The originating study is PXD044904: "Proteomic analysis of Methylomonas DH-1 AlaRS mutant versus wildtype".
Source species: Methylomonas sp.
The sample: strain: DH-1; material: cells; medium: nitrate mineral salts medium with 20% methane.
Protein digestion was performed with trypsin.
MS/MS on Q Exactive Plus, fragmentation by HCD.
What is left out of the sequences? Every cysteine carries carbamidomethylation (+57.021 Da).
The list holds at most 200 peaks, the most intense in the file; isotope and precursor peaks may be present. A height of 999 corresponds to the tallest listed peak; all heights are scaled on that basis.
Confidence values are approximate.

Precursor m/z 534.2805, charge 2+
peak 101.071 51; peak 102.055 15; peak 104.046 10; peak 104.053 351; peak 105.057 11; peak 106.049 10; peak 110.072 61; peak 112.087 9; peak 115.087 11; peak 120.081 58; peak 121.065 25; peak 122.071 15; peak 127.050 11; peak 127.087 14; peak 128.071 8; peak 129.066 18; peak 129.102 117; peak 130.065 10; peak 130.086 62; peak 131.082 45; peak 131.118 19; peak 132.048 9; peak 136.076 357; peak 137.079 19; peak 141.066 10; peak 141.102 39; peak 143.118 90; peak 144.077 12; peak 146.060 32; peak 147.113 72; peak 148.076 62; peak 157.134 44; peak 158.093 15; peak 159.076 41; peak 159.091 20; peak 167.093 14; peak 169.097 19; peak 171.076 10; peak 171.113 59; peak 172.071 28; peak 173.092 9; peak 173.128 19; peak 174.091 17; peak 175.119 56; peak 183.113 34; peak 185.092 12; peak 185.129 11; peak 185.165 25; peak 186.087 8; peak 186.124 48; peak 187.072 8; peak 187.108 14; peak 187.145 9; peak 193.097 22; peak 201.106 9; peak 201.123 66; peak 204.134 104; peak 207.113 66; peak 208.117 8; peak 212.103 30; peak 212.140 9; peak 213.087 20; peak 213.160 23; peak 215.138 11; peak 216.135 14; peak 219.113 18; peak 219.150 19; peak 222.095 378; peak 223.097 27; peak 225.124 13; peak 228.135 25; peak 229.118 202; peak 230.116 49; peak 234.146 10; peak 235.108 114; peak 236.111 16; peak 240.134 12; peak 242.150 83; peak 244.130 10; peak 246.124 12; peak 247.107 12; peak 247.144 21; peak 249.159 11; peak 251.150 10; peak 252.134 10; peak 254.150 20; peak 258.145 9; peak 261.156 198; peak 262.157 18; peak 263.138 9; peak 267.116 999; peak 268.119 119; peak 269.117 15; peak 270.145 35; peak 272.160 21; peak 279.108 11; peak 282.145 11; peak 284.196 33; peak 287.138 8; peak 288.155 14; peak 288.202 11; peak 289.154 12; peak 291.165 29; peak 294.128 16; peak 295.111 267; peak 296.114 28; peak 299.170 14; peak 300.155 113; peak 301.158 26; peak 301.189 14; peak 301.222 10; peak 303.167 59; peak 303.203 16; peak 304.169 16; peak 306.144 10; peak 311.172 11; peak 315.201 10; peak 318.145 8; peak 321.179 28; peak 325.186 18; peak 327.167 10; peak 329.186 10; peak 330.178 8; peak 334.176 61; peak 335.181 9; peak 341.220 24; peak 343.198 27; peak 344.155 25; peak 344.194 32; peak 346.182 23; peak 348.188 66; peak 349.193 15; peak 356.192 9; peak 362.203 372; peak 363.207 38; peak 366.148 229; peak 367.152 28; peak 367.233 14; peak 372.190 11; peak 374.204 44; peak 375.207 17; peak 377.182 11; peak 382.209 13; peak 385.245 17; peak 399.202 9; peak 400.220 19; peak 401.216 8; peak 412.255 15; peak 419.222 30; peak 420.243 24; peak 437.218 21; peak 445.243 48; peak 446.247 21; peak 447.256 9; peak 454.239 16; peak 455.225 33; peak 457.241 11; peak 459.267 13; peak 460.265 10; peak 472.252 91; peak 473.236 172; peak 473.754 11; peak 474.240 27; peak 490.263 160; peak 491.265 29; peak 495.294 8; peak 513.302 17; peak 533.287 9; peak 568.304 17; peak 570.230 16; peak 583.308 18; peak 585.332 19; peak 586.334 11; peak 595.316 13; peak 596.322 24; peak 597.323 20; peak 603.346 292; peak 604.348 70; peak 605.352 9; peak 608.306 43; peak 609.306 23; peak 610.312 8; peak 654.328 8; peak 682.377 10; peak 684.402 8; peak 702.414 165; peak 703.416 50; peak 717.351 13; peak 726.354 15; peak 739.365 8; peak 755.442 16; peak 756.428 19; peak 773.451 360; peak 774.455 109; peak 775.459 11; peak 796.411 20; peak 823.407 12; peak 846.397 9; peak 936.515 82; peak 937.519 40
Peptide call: MYAVIQTGGK, probability 0.99
Modified residues: none
Chemical formula: C47H78N12O14S
Calculated monoisotopic mass: 1066.5481 Da
Bonds covered: 9 of 9
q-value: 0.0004
Marked peaks: 101.071 immonium Q, 104.053 immonium M, 105.057 immonium M isotope, 129.102 y1-H2O, 130.086 y1-NH3, 131.082 internal TG-CO, 136.076 immonium Y, 137.079 immonium Y isotope, 141.066 internal TG-H2O, 143.118 internal AV-CO, 147.113 y1, 159.076 internal TG, 171.113 internal AV, 185.165 internal VI-CO, 186.124 y2-H2O, 187.108 y2-NH3, 204.134 y2, 207.113 internal YA-CO, 208.117 internal YA-CO isotope, 213.160 internal VI, 235.108 internal YA, 236.111 internal YA isotope, 242.150 internal IQ, 244.130 y3-NH3, 261.156 y3, 262.157 y3 isotope, 267.116 a2, 268.119 a2 isotope, 284.196 internal AVI, 295.111 b2, 296.114 b2 isotope, 334.176 internal YAV, 335.181 internal YAV isotope, 341.220 internal VIQ, 343.198 y7-NH3++, 344.155 internal QTGG, 344.194 y4-H2O, 362.203 y4, 363.207 y4 isotope, 366.148 b3, 367.152 b3 isotope, 400.220 internal IQTG, 412.255 internal AVIQ, 472.252 y5-H2O, 473.236 y5-NH3, 474.240 y5-NH3 isotope, 490.263 y5, 491.265 y5 isotope, 585.332 y6-H2O, 586.334 y6-H2O isotope, 603.346 y6, 604.348 y6 isotope, 605.352 y6 2nd isotope, 684.402 y7-H2O, 702.414 y7, 703.416 y7 isotope, 755.442 y8-H2O, 756.428 y8-NH3, 773.451 y8, 774.455 y8 isotope, 775.459 y8 2nd isotope, 936.515 y9, 937.519 y9 isotope